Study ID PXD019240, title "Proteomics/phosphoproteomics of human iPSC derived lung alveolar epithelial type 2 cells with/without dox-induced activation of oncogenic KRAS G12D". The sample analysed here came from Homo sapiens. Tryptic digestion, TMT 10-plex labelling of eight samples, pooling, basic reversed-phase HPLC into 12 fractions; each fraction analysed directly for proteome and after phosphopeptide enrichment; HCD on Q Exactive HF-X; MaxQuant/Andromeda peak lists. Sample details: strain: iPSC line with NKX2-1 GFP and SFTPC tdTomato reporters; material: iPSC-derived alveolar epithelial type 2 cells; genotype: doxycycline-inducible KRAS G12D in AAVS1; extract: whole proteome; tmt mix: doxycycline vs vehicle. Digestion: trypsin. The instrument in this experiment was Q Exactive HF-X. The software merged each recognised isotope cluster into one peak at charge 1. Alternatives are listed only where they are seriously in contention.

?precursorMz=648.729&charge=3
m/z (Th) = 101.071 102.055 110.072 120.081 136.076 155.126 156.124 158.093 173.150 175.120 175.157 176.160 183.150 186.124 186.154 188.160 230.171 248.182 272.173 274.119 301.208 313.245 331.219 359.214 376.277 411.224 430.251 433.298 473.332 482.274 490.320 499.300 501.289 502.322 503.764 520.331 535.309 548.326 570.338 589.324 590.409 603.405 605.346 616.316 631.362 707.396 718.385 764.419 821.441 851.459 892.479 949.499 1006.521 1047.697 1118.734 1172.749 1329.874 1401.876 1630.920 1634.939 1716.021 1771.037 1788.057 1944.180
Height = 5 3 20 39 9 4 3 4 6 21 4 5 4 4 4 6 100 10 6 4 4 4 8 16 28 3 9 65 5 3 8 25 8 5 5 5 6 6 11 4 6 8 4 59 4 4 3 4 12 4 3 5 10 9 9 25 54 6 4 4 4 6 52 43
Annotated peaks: 230.171 = tag ion; 616.316 = b4; 1944.180 = parent; 376.277 = y1; 359.214 = b1; 1047.697 = y5; 430.251 = b2; 1118.734 = y6; 501.289 = b3; 331.219 = a1; 603.405 = y3; 490.320 = y2; 102.055 = imm(E)
Leading candidate: [TMT6plex]-EAADPLASK[TMT6plex]LNK[TMT6plex] 0.99
Modified residues: a TMT 6/10/11-plex tag on the N-terminus, a TMT 6/10/11-plex tag on K9 and a TMT 6/10/11-plex tag on K12
Elemental formula: C78[13C]12H153N18[15N]3O25
Calculated monoisotopic mass: 1943.1660 Da
Matched intensity: 37%
Backbone bonds with an ion: 9 of 11
Protein match: Coatomer subunit beta (COPB1, P53618)
Location: 704-715
Species: Homo sapiens